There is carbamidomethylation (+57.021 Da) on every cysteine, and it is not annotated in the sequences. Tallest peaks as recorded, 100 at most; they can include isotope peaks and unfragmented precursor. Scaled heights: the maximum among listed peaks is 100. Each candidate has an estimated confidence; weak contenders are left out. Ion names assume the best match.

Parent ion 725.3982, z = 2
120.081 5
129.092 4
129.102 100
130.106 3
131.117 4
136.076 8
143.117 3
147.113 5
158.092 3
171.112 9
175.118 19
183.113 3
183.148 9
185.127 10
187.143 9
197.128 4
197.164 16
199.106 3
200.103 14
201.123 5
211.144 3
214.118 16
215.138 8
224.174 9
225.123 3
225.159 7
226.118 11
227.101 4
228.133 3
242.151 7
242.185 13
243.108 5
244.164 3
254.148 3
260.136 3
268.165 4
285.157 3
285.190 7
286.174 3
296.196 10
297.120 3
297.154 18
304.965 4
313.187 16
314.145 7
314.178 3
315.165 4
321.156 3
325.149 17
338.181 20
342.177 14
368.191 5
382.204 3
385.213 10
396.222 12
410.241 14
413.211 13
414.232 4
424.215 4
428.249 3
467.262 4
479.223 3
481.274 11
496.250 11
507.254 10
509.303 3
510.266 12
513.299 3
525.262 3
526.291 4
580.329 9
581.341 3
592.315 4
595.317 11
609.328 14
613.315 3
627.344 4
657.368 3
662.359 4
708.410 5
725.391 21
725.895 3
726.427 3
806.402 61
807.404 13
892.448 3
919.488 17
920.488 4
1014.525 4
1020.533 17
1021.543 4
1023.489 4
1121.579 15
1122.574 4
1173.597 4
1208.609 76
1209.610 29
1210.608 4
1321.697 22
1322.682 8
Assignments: imm Y (136.076), y1-NH3 (158.092), y1 (175.118), b2-H2O (224.174), b2-NH3 (225.159), b2 (242.185), y2-NH3 (321.156), y2 (338.181), b5-H2O (513.299), y6 (806.402), y6 iso1 (807.404), y7 (919.488), y7 iso1 (920.488), y8 (1020.533), y8 iso1 (1021.543), y9 (1121.579), y9 iso1 (1122.574), y10 (1208.609), y10 iso1 (1209.610), y10 iso2 (1210.608), y11 (1321.697)
Rank 1: KLSTTLPEIEYR
Estimated probability: 99%
Mods: none
Chemical formula: C65H108N16O21
Mass error: -3.9 ppm
Bond coverage: 8 of 11
Measured neutral mass: 1448.782 Da
Order not fixed by the main ion series: P7-E10

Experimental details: Organism(s): Mus musculus. Recorded for this sample: material: male germ cells; fraction: fraction 3. Protease for the digest: trypsin. The mass spectrometer used was Q Exactive HF, with HCD as the fragmentation method.